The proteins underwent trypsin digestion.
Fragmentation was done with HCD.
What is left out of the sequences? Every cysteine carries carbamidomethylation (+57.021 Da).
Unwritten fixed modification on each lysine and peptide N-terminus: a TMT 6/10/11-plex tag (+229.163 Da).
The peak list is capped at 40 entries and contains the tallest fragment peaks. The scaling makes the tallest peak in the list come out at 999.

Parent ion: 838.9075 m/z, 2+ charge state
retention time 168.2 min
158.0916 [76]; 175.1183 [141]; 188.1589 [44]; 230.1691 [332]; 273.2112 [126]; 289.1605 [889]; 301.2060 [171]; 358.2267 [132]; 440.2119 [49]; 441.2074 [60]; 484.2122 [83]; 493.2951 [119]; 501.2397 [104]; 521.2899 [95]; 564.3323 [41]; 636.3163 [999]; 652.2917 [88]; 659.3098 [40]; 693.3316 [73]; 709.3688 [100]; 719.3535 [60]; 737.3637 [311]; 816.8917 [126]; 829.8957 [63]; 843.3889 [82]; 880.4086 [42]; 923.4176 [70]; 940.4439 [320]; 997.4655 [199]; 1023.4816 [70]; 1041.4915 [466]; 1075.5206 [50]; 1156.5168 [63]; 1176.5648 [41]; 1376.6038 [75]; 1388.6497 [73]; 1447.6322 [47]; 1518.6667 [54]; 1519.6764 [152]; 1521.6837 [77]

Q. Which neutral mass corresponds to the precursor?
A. 1675.800 Da, obtained as 2 × (m/z − 1.00728).

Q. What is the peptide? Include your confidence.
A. AGYDTPPSGTPDGGR (near certain, 99%)

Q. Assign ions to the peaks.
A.
y1-NH3+ 158.0916
y1+ 175.1183
whole tag 230.1691
a1+ 273.2112
y3+ 289.1605
b1+ 301.2060
b2+ 358.2267
int PPSGT 440.2119
y5-NH3+ 484.2122
a3+ 493.2951
y5+ 501.2397
b3+ 521.2899
b4+ 636.3163
y7+ 659.3098
a5+ 709.3688
b5-H2O+ 719.3535
b5+ 737.3637
precursor-H2O++ 829.8957
y9+ 843.3889
y10-NH3+ 923.4176
y10+ 940.4439
y11-H2O+ 1023.4816
y11+ 1041.4915
b9+ 1075.5206
y12+ 1156.5168
b10+ 1176.5648
y14+ 1376.6038
b12+ 1388.6497

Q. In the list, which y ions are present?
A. y1, y3, y5, y7, y9, y10, y11, y12 and y14.